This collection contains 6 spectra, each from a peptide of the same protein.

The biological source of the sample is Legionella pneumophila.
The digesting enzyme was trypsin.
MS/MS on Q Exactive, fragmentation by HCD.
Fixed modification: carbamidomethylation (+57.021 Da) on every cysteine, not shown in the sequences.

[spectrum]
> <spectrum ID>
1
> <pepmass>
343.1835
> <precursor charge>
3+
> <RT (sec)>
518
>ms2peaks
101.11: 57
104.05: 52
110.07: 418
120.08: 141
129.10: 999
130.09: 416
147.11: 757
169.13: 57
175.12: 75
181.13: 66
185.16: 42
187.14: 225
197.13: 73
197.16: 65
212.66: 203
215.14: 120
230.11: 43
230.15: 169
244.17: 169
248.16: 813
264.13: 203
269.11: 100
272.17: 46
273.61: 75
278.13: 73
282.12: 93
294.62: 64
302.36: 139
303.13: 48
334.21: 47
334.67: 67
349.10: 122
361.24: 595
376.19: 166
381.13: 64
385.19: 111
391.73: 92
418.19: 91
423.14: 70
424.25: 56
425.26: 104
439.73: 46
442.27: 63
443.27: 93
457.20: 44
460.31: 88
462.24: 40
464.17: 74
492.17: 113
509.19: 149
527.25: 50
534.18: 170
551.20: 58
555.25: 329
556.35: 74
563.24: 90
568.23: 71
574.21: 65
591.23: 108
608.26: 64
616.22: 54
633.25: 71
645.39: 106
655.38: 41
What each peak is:
| m/z | ion |
|---|---|
| 101.11 | immonium K |
| 104.05 | immonium M |
| 110.07 | immonium H |
| 129.10 | y1-H2O |
| 130.09 | y1-NH3 |
| 147.11 | y1 |
| 181.13 | y3^2 |
| 230.15 | y2-H2O |
| 248.16 | y2 |
| 361.24 | y3 |
| 391.73 | y7^2 |
| 423.14 | b4-NH3 |
| 442.27 | int QVIT |
| 460.31 | y4 |
| 551.20 | b5-NH3 |
| 568.23 | b5 |
| 645.39 | y6 |
Rank 1: NMHGQVITK
P(correct): 99%
Close rivals: nothing close

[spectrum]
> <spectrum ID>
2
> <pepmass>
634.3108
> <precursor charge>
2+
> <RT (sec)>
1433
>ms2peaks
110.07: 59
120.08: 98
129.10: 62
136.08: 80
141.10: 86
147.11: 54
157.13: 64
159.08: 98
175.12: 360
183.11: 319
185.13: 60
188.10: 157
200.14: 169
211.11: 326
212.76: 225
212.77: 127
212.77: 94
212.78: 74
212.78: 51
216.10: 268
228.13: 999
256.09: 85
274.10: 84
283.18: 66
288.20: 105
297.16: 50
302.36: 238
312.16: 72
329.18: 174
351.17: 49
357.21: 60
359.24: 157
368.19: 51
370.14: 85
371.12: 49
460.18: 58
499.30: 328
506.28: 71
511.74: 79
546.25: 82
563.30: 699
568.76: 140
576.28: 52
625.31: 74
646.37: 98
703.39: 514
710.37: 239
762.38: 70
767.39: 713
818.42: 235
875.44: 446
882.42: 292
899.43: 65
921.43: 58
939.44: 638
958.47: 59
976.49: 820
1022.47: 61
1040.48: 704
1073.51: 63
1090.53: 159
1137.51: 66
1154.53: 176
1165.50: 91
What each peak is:
| m/z | ion |
|---|---|
| 120.08 | immonium F |
| 157.13 | int AL-CO |
| 159.08 | int TG |
| 175.12 | y1 |
| 185.13 | int AL |
| 188.10 | int NT-CO |
| 200.14 | a2 |
| 211.11 | b2-NH3 |
| 216.10 | int NT |
| 228.13 | b2 |
| 256.09 | int TGD-H2O |
| 274.10 | int TGD |
| 288.20 | y2 |
| 312.16 | b3-NH3 |
| 329.18 | b3 |
| 359.24 | y3 |
| 368.19 | b4-H2O |
| 499.30 | y5-CH4SO |
| 506.28 | y4 |
| 511.74 | y10-H2O^2 |
| 563.30 | y5 |
| 568.76 | y11-H2O^2 |
| 625.31 | precursor-H2O^2 |
| 646.37 | y6-CH4SO |
| 703.39 | y7-CH4SO |
| 710.37 | y6 |
| 767.39 | y7 |
| 818.42 | y8-CH4SO |
| 875.44 | y9-CH4SO |
| 882.42 | y8 |
| 921.43 | y9-H2O |
| 939.44 | y9 |
| 976.49 | y10-CH4SO |
| 1022.47 | y10-H2O |
| 1040.48 | y10 |
| 1090.53 | y11-CH4SO |
| 1137.51 | y11-NH3 |
| 1154.53 | y11 |
Rank 1: INTGDGFGM[Oxidation]ALR
P(correct): 99%
Close rivals: nothing close

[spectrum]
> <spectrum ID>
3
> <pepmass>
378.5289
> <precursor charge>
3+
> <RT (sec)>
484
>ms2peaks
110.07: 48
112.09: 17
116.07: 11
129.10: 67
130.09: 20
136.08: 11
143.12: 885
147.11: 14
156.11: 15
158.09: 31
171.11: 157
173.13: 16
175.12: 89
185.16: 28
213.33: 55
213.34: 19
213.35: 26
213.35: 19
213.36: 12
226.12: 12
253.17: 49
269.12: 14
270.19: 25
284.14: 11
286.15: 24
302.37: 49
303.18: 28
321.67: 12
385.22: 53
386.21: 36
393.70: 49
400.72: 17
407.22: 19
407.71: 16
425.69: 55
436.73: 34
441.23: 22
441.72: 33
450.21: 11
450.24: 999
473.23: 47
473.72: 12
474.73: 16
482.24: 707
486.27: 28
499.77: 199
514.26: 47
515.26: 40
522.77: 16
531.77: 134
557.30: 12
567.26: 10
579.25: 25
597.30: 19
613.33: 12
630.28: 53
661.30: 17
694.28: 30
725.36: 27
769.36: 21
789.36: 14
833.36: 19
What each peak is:
| m/z | ion |
|---|---|
| 112.09 | immonium R-NH3 |
| 143.12 | a2 |
| 158.09 | y1-NH3 |
| 171.11 | b2 |
| 175.12 | y1 |
| 270.19 | int IR |
| 286.15 | y2-NH3 |
| 303.18 | y2 |
| 385.22 | int IRD |
| 386.21 | y3-CH4SO |
| 393.70 | y6-CH4SO^2 |
| 425.69 | y6^2 |
| 450.21 | y3 |
| 450.24 | y7-CH4SO^2 |
| 473.23 | y7-H2O^2 |
| 473.72 | y7-NH3^2 |
| 482.24 | y7^2 |
| 499.77 | y8-CH4SO^2 |
| 514.26 | int IRDE |
| 515.26 | y4-CH4SO |
| 522.77 | y8-H2O^2 |
| 531.77 | y8^2 |
| 579.25 | y4 |
| 630.28 | y5-CH4SO |
| 694.28 | y5 |
| 833.36 | y6-NH3 |
Rank 1: AVIRDEM[Oxidation]QR
P(correct): 99%
Close rivals: nothing close

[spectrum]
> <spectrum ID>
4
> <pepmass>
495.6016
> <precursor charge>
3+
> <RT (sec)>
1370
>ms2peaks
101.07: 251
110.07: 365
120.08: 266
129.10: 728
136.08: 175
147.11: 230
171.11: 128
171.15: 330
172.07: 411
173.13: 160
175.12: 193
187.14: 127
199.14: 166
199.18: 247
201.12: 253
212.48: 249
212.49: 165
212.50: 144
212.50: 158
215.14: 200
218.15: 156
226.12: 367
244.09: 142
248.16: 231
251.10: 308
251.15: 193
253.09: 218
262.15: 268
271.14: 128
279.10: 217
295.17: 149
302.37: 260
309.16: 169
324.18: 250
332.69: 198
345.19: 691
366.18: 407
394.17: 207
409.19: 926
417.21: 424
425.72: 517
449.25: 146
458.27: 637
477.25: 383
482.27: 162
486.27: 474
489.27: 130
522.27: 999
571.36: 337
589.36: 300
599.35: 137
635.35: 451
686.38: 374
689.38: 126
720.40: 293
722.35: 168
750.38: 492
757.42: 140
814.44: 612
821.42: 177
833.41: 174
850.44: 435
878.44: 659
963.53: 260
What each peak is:
| m/z | ion |
|---|---|
| 110.07 | immonium H |
| 175.12 | y1 |
| 244.09 | int GAD |
| 262.15 | y2 |
| 324.18 | b6-NH3^2 |
| 332.69 | b6^2 |
| 345.19 | y3-CH4SO |
| 366.18 | int LDH |
| 409.19 | y3 |
| 417.21 | b8-NH3^2 |
| 425.72 | b8^2 |
| 458.27 | y4-CH4SO |
| 477.25 | b4-NH3 |
| 482.27 | b9^2 |
| 522.27 | y4 |
| 571.36 | y5-CH4SO |
| 635.35 | y5 |
| 686.38 | y6-CH4SO |
| 750.38 | y6 |
| 757.42 | y7-CH4SO |
| 814.44 | y8-CH4SO |
| 821.42 | y7 |
| 833.41 | b8-NH3 |
| 850.44 | b8 |
| 878.44 | y8 |
| 963.53 | b9 |
Rank 1: KLDHLGADLIM[Oxidation]SR
P(correct): 99%
Close rivals: nothing close

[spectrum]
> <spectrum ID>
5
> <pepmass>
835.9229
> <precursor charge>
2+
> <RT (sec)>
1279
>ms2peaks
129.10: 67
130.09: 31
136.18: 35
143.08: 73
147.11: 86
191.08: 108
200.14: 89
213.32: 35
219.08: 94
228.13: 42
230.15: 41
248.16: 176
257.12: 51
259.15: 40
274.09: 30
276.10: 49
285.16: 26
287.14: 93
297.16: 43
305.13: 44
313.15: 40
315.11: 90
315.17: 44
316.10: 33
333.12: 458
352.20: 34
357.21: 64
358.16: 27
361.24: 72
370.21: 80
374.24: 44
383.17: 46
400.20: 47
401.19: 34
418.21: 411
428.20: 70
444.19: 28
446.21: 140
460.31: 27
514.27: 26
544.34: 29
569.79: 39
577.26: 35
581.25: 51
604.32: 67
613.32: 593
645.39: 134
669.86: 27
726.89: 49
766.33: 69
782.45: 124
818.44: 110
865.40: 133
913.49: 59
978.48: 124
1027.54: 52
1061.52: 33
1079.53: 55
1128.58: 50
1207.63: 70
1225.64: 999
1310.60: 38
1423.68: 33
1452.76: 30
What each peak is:
| m/z | ion |
|---|---|
| 129.10 | y1-H2O |
| 130.09 | y1-NH3 |
| 147.11 | y1 |
| 191.08 | a2 |
| 200.14 | int QV-CO |
| 219.08 | b2 |
| 228.13 | int QV |
| 230.15 | y2-H2O |
| 248.16 | y2 |
| 276.10 | b3 |
| 285.16 | int GQV |
| 305.13 | a4 |
| 313.15 | int PTN |
| 315.11 | b4-H2O |
| 333.12 | b4 |
| 361.24 | y3 |
| 418.21 | a5 |
| 428.20 | b5-H2O |
| 444.19 | int PTNM |
| 446.21 | b5 |
| 460.31 | y4 |
| 514.27 | y9^2 |
| 581.25 | int PTNMH |
| 604.32 | y11-H2O^2 |
| 613.32 | y11^2 |
| 645.39 | y6 |
| 669.86 | y12^2 |
| 726.89 | y14^2 |
| 782.45 | y7 |
| 913.49 | y8 |
| 1027.54 | y9 |
| 1128.58 | y10 |
| 1207.63 | y11-H2O |
| 1225.64 | y11 |
| 1310.60 | b13 |
| 1423.68 | b14 |
| 1452.76 | y14 |
Rank 1: SMGGIPTNMHGQVITK
P(correct): 99%
Close rivals: nothing close

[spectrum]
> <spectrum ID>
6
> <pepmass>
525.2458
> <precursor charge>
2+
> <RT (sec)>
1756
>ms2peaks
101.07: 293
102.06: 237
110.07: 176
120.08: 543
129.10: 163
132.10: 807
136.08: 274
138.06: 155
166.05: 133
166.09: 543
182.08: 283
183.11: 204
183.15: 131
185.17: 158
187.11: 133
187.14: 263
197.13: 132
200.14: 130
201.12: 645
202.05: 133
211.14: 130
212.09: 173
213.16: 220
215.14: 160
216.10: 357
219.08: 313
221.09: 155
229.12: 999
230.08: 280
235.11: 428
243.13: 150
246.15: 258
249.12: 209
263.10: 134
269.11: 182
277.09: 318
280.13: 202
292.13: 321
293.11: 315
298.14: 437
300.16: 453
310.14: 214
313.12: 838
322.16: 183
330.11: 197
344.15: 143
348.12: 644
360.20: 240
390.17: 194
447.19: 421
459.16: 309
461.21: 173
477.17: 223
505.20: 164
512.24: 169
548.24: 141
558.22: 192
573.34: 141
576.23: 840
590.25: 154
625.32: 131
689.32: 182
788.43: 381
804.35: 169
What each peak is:
| m/z | ion |
|---|---|
| 102.06 | immonium E |
| 132.10 | y1 |
| 201.12 | a2 |
| 229.12 | b2 |
| 246.15 | y2 |
| 300.16 | b3 |
| 330.11 | int EAM[Oxidation]-H2O |
| 344.15 | y3-NH3 |
| 348.12 | int EAM[Oxidation] |
| 390.17 | int M[Oxidation]EL |
| 447.19 | b4 |
| 461.21 | int AM[Oxidation]EL |
| 477.17 | int EAM[Oxidation]E |
| 505.20 | int M[Oxidation]ELD |
| 512.24 | b5-CH4SO |
| 548.24 | a5 |
| 558.22 | b5-H2O |
| 576.23 | b5 |
| 625.32 | b6-CH4SO |
| 689.32 | b6 |
| 804.35 | b7 |
Rank 1: VEAM[Oxidation]ELDNL
P(correct): 99%
Close rivals: nothing close

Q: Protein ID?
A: Succinate dehydrogenase flavoprotein subunit (sdhA, A0AAN5KTJ4).

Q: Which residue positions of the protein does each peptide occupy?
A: INTGDGFGMALR (217-228), KLDHLGADLIMSR (314-326), SMGGIPTNMHGQVITK (356-371), NMHGQVITK (363-371), AVIRDEMQR (458-466), VEAMELDNL (512-520).

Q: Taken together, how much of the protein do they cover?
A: 59 of its 589 residues (10%).